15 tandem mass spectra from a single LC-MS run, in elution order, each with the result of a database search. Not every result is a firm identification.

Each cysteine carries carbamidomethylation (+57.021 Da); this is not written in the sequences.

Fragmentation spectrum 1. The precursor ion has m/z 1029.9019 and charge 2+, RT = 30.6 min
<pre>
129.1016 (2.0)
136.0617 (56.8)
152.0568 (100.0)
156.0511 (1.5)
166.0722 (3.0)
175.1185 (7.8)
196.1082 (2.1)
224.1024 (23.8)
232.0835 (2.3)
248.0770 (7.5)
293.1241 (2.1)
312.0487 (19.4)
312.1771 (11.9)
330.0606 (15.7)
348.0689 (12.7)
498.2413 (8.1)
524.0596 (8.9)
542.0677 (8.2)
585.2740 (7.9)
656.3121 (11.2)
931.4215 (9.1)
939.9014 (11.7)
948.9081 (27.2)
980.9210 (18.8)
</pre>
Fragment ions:
175.1185 y1 +R
312.1771 y2 +H
498.2413 y4 +GE
585.2740 y5 +S
656.3121 y6 +A
224.1024 b3-H2O
980.9210 precursor-H3PO4²⁺
Hits:
* SGPSGNSCTS(ph)QLM(ox)ASGEHR (25%)
* S(ph)GPSGNSCTSQLM(ox)ASGEHR (20%)
* SGPSGNS(ph)CTSQLM(ox)ASGEHR (20%)
* SGPS(ph)GNSCTSQLM(ox)ASGEHR (15%)
* none of these (20%)
The doubt is over which residue is modified.

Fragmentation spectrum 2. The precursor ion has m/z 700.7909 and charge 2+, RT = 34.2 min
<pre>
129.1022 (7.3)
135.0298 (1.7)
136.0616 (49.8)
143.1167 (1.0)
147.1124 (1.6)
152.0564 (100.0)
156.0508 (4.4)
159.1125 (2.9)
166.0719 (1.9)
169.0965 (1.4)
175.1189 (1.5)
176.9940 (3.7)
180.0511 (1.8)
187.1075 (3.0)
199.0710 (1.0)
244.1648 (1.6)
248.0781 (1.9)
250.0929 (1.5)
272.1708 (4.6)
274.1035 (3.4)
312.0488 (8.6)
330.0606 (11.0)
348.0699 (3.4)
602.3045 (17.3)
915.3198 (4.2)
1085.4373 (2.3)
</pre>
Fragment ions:
147.1124 y1 +K
915.3198 y8
1085.4373 y10 +GL
187.1075 b2 +VS
129.1022 y1-H2O
169.0965 b2-H2O
159.1125 a2
Hits:
* VSEGLDGCAS(ph)PTK (80%)
* VSEGLDGCASPT(ph)K (10%)
The doubt is over which residue is modified.
Protein: Zinc finger protein 516 (Znf516, Q7TSH3)

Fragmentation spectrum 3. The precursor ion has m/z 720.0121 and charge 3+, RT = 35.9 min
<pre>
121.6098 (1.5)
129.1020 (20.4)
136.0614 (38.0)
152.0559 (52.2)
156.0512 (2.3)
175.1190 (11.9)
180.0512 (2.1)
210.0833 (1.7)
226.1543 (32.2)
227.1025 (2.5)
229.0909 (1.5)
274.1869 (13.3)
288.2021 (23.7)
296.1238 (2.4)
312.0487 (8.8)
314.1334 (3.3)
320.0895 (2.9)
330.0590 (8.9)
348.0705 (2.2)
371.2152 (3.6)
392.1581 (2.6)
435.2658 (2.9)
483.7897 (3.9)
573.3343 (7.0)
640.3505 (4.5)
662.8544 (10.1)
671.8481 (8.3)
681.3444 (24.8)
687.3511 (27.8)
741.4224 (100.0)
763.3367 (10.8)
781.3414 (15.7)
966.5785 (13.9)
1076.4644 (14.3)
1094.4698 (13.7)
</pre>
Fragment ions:
175.1190 y1 +R
288.2021 y2 +I
573.3343 y5 +GVE
741.4224 y7 +PA
371.2152 y7²⁺
435.2658 y8²⁺ +K
966.5785 y9 +P
483.7897 y9²⁺
640.3505 y12²⁺ +PES
781.3414 b7-H3PO4
1094.4698 b10-H3PO4
687.3511 precursor-H3PO4³⁺
226.1543 internal-PK
227.1025 internal-EP
296.1238 internal-PES-H2O
314.1334 internal-PES
Hits:
* EES(ph)REPAPESPKPAGVEIR (80%)
* EESREPAPES(ph)PKPAGVEIR (5%)
The doubt is over which residue is modified.
Protein: Dihydropyrimidinase-like 3 (Dpysl3, E9PWE8)

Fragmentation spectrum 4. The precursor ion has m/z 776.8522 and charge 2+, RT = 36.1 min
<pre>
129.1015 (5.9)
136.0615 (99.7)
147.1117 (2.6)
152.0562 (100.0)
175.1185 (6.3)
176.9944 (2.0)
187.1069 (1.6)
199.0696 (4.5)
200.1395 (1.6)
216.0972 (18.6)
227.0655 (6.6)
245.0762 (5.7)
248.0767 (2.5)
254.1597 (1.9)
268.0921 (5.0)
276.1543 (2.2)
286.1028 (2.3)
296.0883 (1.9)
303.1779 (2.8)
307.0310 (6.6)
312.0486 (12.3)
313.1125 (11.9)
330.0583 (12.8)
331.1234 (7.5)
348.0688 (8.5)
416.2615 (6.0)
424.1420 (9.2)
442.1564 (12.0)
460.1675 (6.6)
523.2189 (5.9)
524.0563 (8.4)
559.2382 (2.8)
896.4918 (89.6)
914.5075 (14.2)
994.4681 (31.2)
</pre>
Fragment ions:
175.1185 y1 +R
303.1779 y2 +Q
416.2615 y3 +L
994.4681 y8
245.0762 b2 +ED
460.1675 b4 +SQ
559.2382 b5 +V
896.4918 y8-H3PO4
227.0655 b2-H2O
442.1564 b4-H2O
313.1125 internal-DSQ-H2O
331.1234 internal-DSQ
Hits:
* EDSQVPAT(ph)QTLQR (50%)
* EDSQVPATQT(ph)LQR (45%)
The doubt is over which residue is modified.
Protein: A-kinase anchor protein 12 (Akap12, Q9WTQ5)

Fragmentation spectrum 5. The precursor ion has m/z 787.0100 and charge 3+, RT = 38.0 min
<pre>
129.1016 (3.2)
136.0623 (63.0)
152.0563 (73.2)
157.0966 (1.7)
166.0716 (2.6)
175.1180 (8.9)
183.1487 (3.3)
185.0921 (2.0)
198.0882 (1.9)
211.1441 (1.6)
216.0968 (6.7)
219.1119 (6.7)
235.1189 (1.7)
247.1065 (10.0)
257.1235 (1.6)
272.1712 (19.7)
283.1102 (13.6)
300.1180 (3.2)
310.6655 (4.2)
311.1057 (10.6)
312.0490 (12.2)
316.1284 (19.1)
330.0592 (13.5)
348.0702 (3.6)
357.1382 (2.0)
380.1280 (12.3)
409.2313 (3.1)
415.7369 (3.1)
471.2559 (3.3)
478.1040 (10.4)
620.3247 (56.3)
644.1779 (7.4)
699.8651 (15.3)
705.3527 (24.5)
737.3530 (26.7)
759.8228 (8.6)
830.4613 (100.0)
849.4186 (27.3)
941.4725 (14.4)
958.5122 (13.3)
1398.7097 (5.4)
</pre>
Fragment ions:
175.1180 y1 +R
272.1712 y2 +P
409.2313 y3 +H
620.3247 y5 +PN
310.6655 y5²⁺
830.4613 y7 +PL
415.7369 y7²⁺
958.5122 y8 +Q
1398.7097 y13
699.8651 y13²⁺
849.4186 y16²⁺ +PSD
941.4725 y18²⁺ +PS
311.1057 b2 +M(ox)Y
478.1040 b3 +S(ph)
471.2559 y8-NH3²⁺
247.1065 b2-CH4SO
380.1280 b3-H3PO4
644.1779 b5-H2O
283.1102 a2
157.0966 internal-PS-CO
183.1487 internal-PL-CO
185.0921 internal-PS
198.0882 internal-SQ-H2O
211.1441 internal-PL
216.0968 internal-SQ
235.1189 internal-HP
257.1235 internal-QQ
300.1180 internal-PSD
357.1382 internal-PSDG
Hits:
* M(ox)YS(ph)PSPSDGPASQQPLPNHPR (95%)
Bond coverage: 10 of 20; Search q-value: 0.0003; Protein: Protein transport protein Sec16A (Sec16a, E9QAT4)

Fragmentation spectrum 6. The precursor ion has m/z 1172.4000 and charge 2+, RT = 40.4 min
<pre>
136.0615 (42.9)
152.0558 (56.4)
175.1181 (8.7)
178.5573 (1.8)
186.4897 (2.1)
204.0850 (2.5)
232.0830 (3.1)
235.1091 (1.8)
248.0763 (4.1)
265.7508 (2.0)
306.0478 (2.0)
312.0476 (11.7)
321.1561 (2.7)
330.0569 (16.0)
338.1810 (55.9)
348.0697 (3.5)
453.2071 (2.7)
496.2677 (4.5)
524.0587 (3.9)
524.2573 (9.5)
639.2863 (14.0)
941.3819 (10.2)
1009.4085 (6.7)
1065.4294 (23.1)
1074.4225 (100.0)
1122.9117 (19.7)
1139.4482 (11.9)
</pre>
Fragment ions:
175.1181 y1 +R
338.1810 y2 +Y
453.2071 y3 +D
941.3819 y7
524.2573 b4
639.2863 b5 +D
321.1561 y2-NH3
1139.4482 y9-H3PO4
496.2677 a4
Hits:
* (pyro)-QKFHDS(ph)EGDDT(ph)EETEDYR (85%)
* none of these (15%)
Bond coverage: 6 of 17; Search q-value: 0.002; Protein: Bcl-2-associated transcription factor 1 (Bclaf1, Q8K019)

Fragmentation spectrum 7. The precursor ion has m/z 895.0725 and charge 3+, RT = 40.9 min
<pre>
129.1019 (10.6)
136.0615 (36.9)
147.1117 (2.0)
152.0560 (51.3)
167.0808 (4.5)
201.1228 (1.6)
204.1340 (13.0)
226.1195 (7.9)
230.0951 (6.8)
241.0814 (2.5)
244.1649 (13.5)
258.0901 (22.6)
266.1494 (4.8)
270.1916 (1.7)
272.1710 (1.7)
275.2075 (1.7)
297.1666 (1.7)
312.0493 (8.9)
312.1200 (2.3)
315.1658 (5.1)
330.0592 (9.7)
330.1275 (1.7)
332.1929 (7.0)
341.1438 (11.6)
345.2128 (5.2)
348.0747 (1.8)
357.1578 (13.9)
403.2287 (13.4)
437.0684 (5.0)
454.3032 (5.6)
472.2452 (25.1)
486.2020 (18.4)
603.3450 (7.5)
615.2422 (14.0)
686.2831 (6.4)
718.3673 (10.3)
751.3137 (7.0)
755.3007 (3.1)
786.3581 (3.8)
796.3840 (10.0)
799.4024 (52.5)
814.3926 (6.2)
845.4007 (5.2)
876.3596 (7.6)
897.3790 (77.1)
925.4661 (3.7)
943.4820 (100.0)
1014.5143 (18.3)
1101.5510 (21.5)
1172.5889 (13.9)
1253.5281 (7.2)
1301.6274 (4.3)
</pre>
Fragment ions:
147.1117 y1 +K
204.1340 y2 +G
332.1929 y3 +Q
403.2287 y4 +A
603.3450 y6 +SL
718.3673 y7 +D
943.4820 y9 +PQ
472.2452 y9²⁺
1014.5143 y10 +A
1101.5510 y11 +S
1172.5889 y12 +A
1301.6274 y13 +E
270.1916 b2 +RI
897.3790 b8
1253.5281 b11 +PCV
129.1019 y1-H2O
315.1658 y3-NH3
925.4661 y9-H2O
751.3137 b7-H2O
799.4024 b8-H3PO4
786.3581 b15-H3PO4²⁺
201.1228 internal-SL
226.1195 internal-QP
230.0951 internal-PC-CO
258.0901 internal-PC
312.1200 internal-EEA-H2O
330.1275 internal-EEA
341.1438 internal-PQD
357.1578 internal-PCV
486.2020 internal-PCVE
615.2422 internal-PCVEE
686.2831 internal-PCVEEA
Hits:
* RIS(ph)SSSAQPCVEEASAPQDSLAQGK (25%)
* RISSS(ph)SAQPCVEEASAPQDSLAQGK (25%)
* RISS(ph)SSAQPCVEEASAPQDSLAQGK (25%)
* RISSSS(ph)AQPCVEEASAPQDSLAQGK (20%)
The doubt is over which residue is modified.
Protein: Probable helicase with zinc finger domain (Helz, Q6DFV5)

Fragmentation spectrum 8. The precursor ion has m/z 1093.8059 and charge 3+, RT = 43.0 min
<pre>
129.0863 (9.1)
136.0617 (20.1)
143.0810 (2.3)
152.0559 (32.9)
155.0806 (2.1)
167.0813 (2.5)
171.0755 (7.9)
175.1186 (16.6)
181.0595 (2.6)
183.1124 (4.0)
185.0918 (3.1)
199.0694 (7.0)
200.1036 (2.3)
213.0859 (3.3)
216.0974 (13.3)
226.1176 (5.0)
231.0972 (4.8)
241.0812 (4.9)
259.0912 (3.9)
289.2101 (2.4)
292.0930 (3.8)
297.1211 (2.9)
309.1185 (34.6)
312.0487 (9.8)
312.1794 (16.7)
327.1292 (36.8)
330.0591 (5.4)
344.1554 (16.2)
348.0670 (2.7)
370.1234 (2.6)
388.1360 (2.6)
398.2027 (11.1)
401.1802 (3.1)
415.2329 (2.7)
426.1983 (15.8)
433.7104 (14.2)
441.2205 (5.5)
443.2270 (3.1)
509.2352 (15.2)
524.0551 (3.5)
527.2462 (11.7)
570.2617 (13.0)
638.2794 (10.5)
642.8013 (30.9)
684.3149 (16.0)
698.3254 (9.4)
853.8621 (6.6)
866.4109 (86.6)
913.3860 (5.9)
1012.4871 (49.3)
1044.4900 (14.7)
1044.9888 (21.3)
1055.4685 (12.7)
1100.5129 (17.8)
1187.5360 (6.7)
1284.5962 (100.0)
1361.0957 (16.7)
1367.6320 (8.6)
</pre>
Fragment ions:
175.1186 y1 +R
312.1794 y2 +H
441.2205 y3 +E
570.2617 y4 +E
698.3254 y5 +Q
866.4109 y7 +PA
433.7104 y7²⁺
1100.5129 y9 +SF
1187.5360 y10 +S
1284.5962 y11 +P
642.8013 y11²⁺
853.8621 y15²⁺
216.0974 b2 +QS
344.1554 b3 +Q
443.2270 b4 +V
1367.6320 y12-H3PO4
684.3149 y12-H3PO4²⁺
199.0694 b2-NH3
327.1292 b3-NH3
426.1983 b4-NH3
527.2462 b5-NH3
913.3860 b8-H2O
1055.4685 b10-H2O
415.2329 a4
143.0810 internal-AA
155.0806 internal-GP
167.0813 internal-PS-H2O
185.0918 internal-PS
200.1036 internal-AQ
213.0859 internal-TE-H2O
231.0972 internal-TE
241.0812 internal-EE-H2O
259.0912 internal-EE
370.1234 internal-EEE-H2O
388.1360 internal-EEE
Hits:
* QSQVTEEEAAAAQTEGPST(ph)PSSFPAQEEHR (85%)
* none of these (15%)
Bond coverage: 13 of 29; Protein: A-kinase anchor protein 12 (Akap12, Q9WTQ5)

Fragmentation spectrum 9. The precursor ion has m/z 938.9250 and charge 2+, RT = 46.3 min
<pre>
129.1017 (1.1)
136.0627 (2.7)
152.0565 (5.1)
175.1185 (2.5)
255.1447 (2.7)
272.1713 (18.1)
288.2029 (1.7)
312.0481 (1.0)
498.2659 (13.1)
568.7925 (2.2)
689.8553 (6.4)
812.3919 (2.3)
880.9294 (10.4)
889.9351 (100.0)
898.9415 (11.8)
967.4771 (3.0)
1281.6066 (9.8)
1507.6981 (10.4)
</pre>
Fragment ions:
175.1185 y1 +R
272.1713 y2 +P
498.2659 y4 +PE
812.3919 y7 +NAE
255.1447 y2-NH3
568.7925 y10-H3PO4²⁺
689.8553 y12-H3PO4²⁺
967.4771 b9-H3PO4
1281.6066 b12-H3PO4
1507.6981 b14-H3PO4
889.9351 precursor-H3PO4²⁺
Hits:
* (ac)-AATDLERVS(ph)NAEPEPR (90%)
Bond coverage: 4 of 15; Protein: Septin-8 (Septin8, Q8CHH9)

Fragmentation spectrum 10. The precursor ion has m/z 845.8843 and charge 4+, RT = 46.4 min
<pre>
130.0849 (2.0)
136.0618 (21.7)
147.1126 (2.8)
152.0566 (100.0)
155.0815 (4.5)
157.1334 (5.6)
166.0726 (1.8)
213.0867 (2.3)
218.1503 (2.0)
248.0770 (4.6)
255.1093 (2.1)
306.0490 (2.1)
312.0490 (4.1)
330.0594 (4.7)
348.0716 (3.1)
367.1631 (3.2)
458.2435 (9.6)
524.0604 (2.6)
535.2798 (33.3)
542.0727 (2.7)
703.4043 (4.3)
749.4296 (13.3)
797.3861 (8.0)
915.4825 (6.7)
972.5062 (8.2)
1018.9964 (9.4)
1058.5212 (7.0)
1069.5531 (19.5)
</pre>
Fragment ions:
147.1126 y1 +K
218.1503 y2 +A
703.4043 y7
915.4825 y9 +PD
458.2435 y9²⁺
972.5062 y10 +G
1069.5531 y11 +P
535.2798 y11²⁺
130.0849 y1-NH3
157.1334 a2
367.1631 internal-PGPD
Hits:
* ALETM(ox)AEQTTDVVHS(ph)PSTDTTPGPDTEAALAK (30%)
* ALETM(ox)AEQTTDVVHSPS(ph)TDTTPGPDTEAALAK (5%)
* none of these (65%)
The doubt is over which residue is modified.

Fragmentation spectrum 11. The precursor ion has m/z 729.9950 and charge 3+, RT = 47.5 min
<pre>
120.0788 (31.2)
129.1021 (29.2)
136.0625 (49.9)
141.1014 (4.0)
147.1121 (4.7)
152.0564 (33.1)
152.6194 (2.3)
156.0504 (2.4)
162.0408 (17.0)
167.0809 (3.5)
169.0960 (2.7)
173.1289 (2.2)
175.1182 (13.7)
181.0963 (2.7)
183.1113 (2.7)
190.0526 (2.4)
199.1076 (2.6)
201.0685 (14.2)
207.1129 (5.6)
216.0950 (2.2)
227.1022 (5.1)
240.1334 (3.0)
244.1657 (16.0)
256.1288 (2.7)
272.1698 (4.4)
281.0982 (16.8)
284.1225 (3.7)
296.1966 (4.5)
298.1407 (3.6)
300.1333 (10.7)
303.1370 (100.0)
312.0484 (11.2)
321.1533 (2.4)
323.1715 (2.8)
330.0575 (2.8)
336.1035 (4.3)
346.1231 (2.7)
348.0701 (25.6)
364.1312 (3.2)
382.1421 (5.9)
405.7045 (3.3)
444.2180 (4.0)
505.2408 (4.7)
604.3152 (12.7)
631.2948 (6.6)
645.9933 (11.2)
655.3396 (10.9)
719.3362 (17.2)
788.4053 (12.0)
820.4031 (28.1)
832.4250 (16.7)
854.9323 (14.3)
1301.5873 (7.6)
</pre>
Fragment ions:
147.1121 y1 +K
244.1657 y2 +P
505.2408 y4 +NM(ox)
604.3152 y5 +V
719.3362 y6 +D
832.4250 y7 +L
1301.5873 y12
382.1421 b3 +FSM(ox)
129.1021 y1-H2O
655.3396 y6-CH4SO
854.9323 y16-H3PO4²⁺
364.1312 b3-H2O
207.1129 a2
284.1225 internal-EGP
120.0788 F immonium
Hits:
* FSM(ox)PS(ph)LKGEGPELDVNM(ox)PK (90%)
Bond coverage: 8 of 18; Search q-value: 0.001; Protein: AHNAK nucleoprotein (Ahnak, E9Q616)

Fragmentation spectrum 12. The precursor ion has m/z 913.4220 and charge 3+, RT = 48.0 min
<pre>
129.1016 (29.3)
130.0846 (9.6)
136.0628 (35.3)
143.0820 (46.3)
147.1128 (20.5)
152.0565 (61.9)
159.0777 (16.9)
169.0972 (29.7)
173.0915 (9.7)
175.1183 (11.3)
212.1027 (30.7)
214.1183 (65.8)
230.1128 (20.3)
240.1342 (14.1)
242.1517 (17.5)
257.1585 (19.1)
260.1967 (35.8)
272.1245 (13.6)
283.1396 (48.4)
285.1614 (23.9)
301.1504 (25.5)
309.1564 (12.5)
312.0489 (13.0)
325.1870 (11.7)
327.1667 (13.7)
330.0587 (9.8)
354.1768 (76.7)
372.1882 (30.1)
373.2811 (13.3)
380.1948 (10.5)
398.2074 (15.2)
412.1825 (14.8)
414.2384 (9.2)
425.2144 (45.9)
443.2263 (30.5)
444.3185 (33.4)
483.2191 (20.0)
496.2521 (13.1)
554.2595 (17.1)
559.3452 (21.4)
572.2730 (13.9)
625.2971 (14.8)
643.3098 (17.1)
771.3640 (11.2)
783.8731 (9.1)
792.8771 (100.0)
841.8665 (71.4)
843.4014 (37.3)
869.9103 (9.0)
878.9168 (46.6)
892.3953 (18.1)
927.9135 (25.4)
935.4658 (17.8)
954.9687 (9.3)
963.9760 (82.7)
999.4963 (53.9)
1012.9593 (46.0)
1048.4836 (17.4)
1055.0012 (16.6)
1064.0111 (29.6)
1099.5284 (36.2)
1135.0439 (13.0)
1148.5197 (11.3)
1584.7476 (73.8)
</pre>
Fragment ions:
147.1128 y1 +K
260.1967 y2 +L
373.2811 y3 +L
444.3185 y4 +A
559.3452 y5 +D
841.8665 y15²⁺
892.3953 y16²⁺ +T
927.9135 y17²⁺ +A
1012.9593 y19²⁺ +GI
1048.4836 y20²⁺ +A
1148.5197 y22²⁺ +AE
143.0820 b2 +AA
214.1183 b3 +A
372.1882 b5 +AS
443.2263 b6 +A
643.3098 b8 +AE
771.3640 b10 +AG
129.1016 y1-H2O
130.0846 y1-NH3
412.1825 y7-H2O²⁺
1584.7476 y15-H3PO4
792.8771 y15-H3PO4²⁺
843.4014 y16-H3PO4²⁺
878.9168 y17-H3PO4²⁺
935.4658 y18-H3PO4²⁺
963.9760 y19-H3PO4²⁺
999.4963 y20-H3PO4²⁺
1064.0111 y21-H3PO4²⁺
1099.5284 y22-H3PO4²⁺
1135.0439 y23-H3PO4²⁺
354.1768 b5-H2O
425.2144 b6-H2O
496.2521 b7-H2O
625.2971 b8-H2O
159.0777 internal-AS
173.0915 internal-AT
212.1027 internal-AAS-H2O
230.1128 internal-AAS
242.1517 internal-AGI
272.1245 internal-AAE
301.1504 internal-AAAS
327.1667 internal-ATPG
Hits:
* AAAASAAEAGIATPGTEGERDS(ph)DDALLK (60%)
* AAAASAAEAGIATPGT(ph)EGERDSDDALLK (35%)
The doubt is over which residue is modified.

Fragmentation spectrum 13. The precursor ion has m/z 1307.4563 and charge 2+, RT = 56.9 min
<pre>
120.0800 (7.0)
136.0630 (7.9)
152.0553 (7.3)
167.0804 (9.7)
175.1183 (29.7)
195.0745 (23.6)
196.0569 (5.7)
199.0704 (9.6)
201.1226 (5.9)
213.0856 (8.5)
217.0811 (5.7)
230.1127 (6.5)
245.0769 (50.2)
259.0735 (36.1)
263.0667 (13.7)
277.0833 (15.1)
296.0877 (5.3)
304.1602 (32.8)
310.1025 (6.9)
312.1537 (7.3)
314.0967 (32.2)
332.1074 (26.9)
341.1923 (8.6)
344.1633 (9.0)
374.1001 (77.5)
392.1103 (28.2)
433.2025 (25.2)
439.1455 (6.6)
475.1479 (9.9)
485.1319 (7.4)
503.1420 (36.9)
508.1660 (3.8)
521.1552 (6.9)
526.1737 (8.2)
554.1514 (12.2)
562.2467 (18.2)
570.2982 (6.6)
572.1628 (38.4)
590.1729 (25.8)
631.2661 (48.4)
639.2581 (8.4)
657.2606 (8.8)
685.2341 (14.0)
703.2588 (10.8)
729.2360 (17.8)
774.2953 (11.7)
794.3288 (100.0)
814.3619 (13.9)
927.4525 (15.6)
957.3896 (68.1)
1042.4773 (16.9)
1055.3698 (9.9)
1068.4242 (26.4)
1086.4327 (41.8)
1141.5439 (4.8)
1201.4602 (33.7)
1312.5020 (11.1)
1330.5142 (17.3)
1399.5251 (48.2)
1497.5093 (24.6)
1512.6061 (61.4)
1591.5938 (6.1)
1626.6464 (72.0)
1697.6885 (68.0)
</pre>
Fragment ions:
175.1183 y1 +R
304.1602 y2 +E
433.2025 y3 +E
562.2467 y4 +E
729.2360 y5 +S(ph)
1055.3698 y7 +YY
277.0833 b2 +EM(ox)
392.1103 b3 +D
521.1552 b4 +E
631.2661 y5-H3PO4
794.3288 y6-H3PO4
957.3896 y7-H3PO4
1086.4327 y8-H3PO4
1201.4602 y9-H3PO4
1330.5142 y10-H3PO4
1497.5093 y11-H3PO4
213.0856 b2-CH4SO
259.0735 b2-H2O
374.1001 b3-H2O
503.1420 b4-H2O
590.1729 b5-H2O
703.2588 b6-H2O
774.2953 b7-H2O
199.0704 internal-ES-H2O
201.1226 internal-SL
217.0811 internal-ES
245.0769 internal-DE
263.0667 internal-M(ox)D
314.0967 internal-DES-H2O
332.1074 internal-DES
Hits:
* EM(ox)DESLANLS(ph)EDEYYS(ph)EEER (98%)
Bond coverage: 9 of 19; Protein: Lysine-specific histone demethylase 1A (Kdm1a, Q6ZQ88)

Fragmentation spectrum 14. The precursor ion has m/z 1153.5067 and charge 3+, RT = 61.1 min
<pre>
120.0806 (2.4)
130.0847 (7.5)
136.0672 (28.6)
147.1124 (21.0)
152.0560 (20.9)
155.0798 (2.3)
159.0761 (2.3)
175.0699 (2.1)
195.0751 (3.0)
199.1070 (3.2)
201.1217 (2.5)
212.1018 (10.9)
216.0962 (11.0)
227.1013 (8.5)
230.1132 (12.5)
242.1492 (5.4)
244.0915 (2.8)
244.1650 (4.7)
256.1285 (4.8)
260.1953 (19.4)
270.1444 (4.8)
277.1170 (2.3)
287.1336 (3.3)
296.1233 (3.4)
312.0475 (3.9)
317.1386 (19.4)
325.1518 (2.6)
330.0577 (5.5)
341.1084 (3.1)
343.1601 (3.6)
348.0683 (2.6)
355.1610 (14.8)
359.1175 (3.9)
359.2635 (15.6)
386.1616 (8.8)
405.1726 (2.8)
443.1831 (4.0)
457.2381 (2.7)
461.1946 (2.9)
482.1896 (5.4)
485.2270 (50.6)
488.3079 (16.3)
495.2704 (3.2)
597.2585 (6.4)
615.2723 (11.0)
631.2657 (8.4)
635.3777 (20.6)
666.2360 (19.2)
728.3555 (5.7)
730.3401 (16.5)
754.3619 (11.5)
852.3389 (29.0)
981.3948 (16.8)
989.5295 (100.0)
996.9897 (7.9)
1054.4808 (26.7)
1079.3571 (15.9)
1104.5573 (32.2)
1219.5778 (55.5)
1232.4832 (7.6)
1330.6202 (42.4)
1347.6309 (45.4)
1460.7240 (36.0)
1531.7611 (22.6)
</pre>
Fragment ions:
147.1124 y1 +K
260.1953 y2 +I
359.2635 y3 +V
488.3079 y4 +E
635.3777 y5 +F
989.5295 y8 +PEQ
495.2704 y8²⁺
1104.5573 y9 +D
1219.5778 y10 +D
1347.6309 y11 +Q
1460.7240 y12 +I
1531.7611 y13 +A
317.1386 b2 +RC
159.0761 b2²⁺
1079.3571 b8
130.0847 y1-NH3
1330.6202 y11-NH3
386.1616 b3-H3PO4
485.2270 b4-H3PO4
666.2360 b5-H2O
852.3389 b7-H3PO4
981.3948 b8-H3PO4
175.0699 internal-SS
199.1070 internal-PE-CO
201.1217 internal-VT
212.1018 internal-TQ-H2O
216.0962 internal-QD-CO
227.1013 internal-PE
230.1132 internal-TQ
242.1492 internal-IQ
244.0915 internal-QD
277.1170 internal-FE
287.1336 internal-GTQ
355.1610 internal-PEQ
359.1175 internal-QDD
730.3401 internal-PEQFEV
120.0806 F immonium
Hits:
* RCS(ph)VTS(ph)VESTVSSGTQTAIQDDPEQFEVIK (55%)
* RCS(ph)VT(ph)SVESTVSSGTQTAIQDDPEQFEVIK (40%)
The doubt is over which residue is modified.
Protein: Brefeldin A-inhibited guanine nucleotide-exchange protein 2 (Arfgef2, A2A5R2)

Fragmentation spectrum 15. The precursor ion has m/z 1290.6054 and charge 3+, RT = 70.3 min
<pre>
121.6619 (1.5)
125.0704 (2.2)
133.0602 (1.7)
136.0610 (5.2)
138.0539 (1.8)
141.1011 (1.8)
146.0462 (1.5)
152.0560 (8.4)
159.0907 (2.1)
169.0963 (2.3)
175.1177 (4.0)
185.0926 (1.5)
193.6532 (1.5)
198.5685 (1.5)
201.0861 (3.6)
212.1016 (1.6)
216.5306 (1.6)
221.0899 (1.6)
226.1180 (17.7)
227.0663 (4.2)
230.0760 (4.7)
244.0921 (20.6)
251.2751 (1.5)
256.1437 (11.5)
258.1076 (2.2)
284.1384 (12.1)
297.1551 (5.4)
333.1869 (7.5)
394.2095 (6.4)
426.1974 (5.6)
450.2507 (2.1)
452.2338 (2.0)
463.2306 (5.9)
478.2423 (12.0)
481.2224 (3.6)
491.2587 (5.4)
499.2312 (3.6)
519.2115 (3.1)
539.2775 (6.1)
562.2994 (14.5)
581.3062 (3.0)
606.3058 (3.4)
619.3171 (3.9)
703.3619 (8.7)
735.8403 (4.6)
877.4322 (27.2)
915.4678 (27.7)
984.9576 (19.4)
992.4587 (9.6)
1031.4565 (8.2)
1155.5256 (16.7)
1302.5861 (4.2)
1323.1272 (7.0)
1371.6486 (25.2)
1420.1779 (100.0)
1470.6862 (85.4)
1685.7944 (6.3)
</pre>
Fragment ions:
175.1177 y1 +R
333.1869 y3 +AS
703.3619 y6 +EQI
877.4322 y8 +SS
992.4587 y9 +D
1155.5256 y10 +Y
1302.5861 y11 +F
1470.6862 y13 +PA
735.8403 y13²⁺
1685.7944 y15 +SQ
984.9576 y17²⁺ +PW
1323.1272 y23²⁺
1371.6486 y24²⁺ +P
1420.1779 y25²⁺ +P
1031.4565 b11
226.1180 b3-H2O
141.1011 internal-PA-CO
169.0963 internal-PA
256.1437 internal-PW-CO
258.1076 internal-EQ
284.1384 internal-PW
297.1551 internal-PAQ
394.2095 internal-PAQP
478.2423 internal-PPPW
491.2587 internal-PAQPP
499.2312 internal-PWSQ
606.3058 internal-PPWPQ
159.0907 W immonium
Hits:
* GVSS(ph)PVAGPAQPPPWPQPAPWSQPAFYDSSEQIASR (45%)
* GVS(ph)SPVAGPAQPPPWPQPAPWSQPAFYDSSEQIASR (40%)
The doubt is over which residue is modified.
Protein: Synaptopodin-2 (Synpo2, Q91YE8)

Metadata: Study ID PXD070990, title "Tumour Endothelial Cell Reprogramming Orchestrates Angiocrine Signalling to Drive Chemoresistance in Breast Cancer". Source organism: Mus musculus. The study asks how doxorubicin-induced reprogramming of tumour endothelial cells alters angiocrine signalling and promotes chemoresistance in the MMTV-PyMT mouse breast cancer model. For phosphoproteomics, MMTV-PyMT tumour-derived cancer cells were primed with conditioned media from tumour endothelial cells treated with vehicle or doxorubicin, then treated with vehicle (PBS) or doxorubicin for 45 minutes or 2 days. Cells lysed in 8 M urea, reduced, alkylated, trypsin-bead digested, C18 desalted; phosphopeptides enriched with TiO2; label-free LC-MS/MS on Q Exactive, Mascot search, Pescal quantification. Experimental condition: strain: MMTV-PyMT tumour-derived cancer cells; material: cultured tumour epithelial cells; time: 2 days; extract: phosphopeptides (TiO2 enrichment). Digest: trypsin. Mass spectrometer: Q Exactive.